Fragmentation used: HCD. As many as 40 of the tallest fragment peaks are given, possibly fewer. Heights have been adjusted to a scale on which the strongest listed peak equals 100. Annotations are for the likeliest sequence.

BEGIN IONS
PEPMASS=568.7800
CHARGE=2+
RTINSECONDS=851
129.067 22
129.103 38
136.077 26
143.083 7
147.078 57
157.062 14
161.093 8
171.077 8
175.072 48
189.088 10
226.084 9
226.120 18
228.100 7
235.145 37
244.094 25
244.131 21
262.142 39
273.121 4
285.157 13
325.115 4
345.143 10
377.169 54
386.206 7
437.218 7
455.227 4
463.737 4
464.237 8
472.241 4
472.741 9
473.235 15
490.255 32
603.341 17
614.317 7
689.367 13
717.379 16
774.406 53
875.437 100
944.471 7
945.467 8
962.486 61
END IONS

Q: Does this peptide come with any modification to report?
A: No, none to report.

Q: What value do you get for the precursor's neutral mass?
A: Multiplying (m/z − 1.00728) by 2 gives a neutral mass of 1135.545 Da.

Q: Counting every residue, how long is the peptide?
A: It has 11 residues.

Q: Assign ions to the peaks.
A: {"y2+ +KD": 262.142, "y3+ +D": 377.169, "y4+ +L": 490.255, "y5+ +L": 603.341, "y6+ +N": 717.379, "y7+ +G": 774.406, "y9+ +ST": 962.486, "b2+ +SS": 175.072, "y2-H2O+": 244.131, "y4-H2O+": 472.241, "y9-H2O+": 944.471, "y9-NH3+": 945.467, "y9-H2O++": 472.741, "y9-NH3++": 473.235, "b2-H2O+": 157.062, "b3-H2O+": 244.094, "b4-H2O+": 345.143, "a2+": 147.078, "internal ST-CO": 161.093, "internal ST-H2O": 171.077, "internal ST": 189.088, "internal TGN": 273.121, "internal GNL": 285.157, "internal TGNL": 386.206}

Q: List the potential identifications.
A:
1. SSSTGNLLDKD, secure